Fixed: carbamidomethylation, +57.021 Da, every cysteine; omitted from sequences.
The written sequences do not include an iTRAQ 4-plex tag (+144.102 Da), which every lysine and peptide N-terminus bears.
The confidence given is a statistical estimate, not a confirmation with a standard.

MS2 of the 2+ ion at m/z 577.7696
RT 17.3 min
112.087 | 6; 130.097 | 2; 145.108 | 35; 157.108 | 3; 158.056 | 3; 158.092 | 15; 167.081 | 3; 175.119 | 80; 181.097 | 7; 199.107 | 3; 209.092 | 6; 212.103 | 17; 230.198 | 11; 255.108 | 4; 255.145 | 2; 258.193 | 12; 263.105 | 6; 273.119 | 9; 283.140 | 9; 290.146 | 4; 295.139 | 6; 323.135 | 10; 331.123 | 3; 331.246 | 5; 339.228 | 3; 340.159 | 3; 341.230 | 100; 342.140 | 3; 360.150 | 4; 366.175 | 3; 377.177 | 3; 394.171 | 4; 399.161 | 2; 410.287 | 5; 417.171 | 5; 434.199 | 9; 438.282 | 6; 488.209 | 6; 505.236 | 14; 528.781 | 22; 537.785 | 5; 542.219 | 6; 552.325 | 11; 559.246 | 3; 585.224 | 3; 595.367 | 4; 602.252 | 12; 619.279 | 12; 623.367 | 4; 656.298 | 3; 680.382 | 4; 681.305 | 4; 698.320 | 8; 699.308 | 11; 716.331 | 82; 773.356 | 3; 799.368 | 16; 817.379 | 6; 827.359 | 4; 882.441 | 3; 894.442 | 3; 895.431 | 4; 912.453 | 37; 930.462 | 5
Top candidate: LT(ph)PNAGSDR
Estimated probability: 99%
Modifications: phosphorylation on T2
Calculated mass: 1153.5251 Da
Precursor mass error: -0.4 ppm
Share of listed intensity explained: 78%
Bond coverage: 8 of 8
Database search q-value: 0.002
Protein's organism: Homo sapiens
Residues the ladder does not order: none
What each peak is:
112.087 | 6 (imm. R-NH3); 130.097 | 2 (unassigned); 145.108 | 35 (intact tag); 157.108 | 3 (y1-H2O); 158.056 | 3 (unassigned); 158.092 | 15 (y1-NH3); 167.081 | 3 (unassigned); 175.119 | 80 (y1); 181.097 | 7 (unassigned); 199.107 | 3 (unassigned); 209.092 | 6 (y4-NH3²⁺); 212.103 | 17 (internal PN); 230.198 | 11 (a1); 255.108 | 4 (unassigned); 255.145 | 2 (unassigned); 258.193 | 12 (b1); 263.105 | 6 (unassigned); 273.119 | 9 (y2-NH3); 283.140 | 9 (internal PNA); 290.146 | 4 (y2); 295.139 | 6 (unassigned); 323.135 | 10 (unassigned); 331.123 | 3 (internal AGSD); 331.246 | 5 (unassigned); 339.228 | 3 (unassigned); 340.159 | 3 (internal PNAG); 341.230 | 100 (b2-H3PO4); 342.140 | 3 (unassigned); 360.150 | 4 (y3-NH3); 366.175 | 3 (unassigned); 377.177 | 3 (y3); 394.171 | 4 (unassigned); 399.161 | 2 (unassigned); 410.287 | 5 (unassigned); 417.171 | 5 (y4-NH3); 434.199 | 9 (y4); 438.282 | 6 (b3-H3PO4); 488.209 | 6 (y5-NH3); 505.236 | 14 (y5); 528.781 | 22 (parent-H3PO4²⁺); 537.785 | 5 (unassigned); 542.219 | 6 (internal PNAGSD); 552.325 | 11 (b4-H3PO4); 559.246 | 3 (unassigned); 585.224 | 3 (unassigned); 595.367 | 4 (unassigned); 602.252 | 12 (y6-NH3); 619.279 | 12 (y6); 623.367 | 4 (b5-H3PO4); 656.298 | 3 (unassigned); 680.382 | 4 (b6-H3PO4); 681.305 | 4 (unassigned); 698.320 | 8 (y7-H2O); 699.308 | 11 (y7-NH3); 716.331 | 82 (y7); 773.356 | 3 (unassigned); 799.368 | 16 (y8-H3PO4); 817.379 | 6 (unassigned); 827.359 | 4 (unassigned); 882.441 | 3 (b8-H3PO4); 894.442 | 3 (unassigned); 895.431 | 4 (unassigned); 912.453 | 37 (unassigned); 930.462 | 5 (unassigned)

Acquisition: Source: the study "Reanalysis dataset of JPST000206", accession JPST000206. Source species: Homo sapiens. Experimental condition: strain: HCT116; material: cells; extract: IMAC phosphopeptide enrichment; itraq mix: metastatic clone (116, 117) and non-metastatic parent clone (114, 115). For digestion, trypsin was used. Instrument used: LTQ Orbitrap Velos.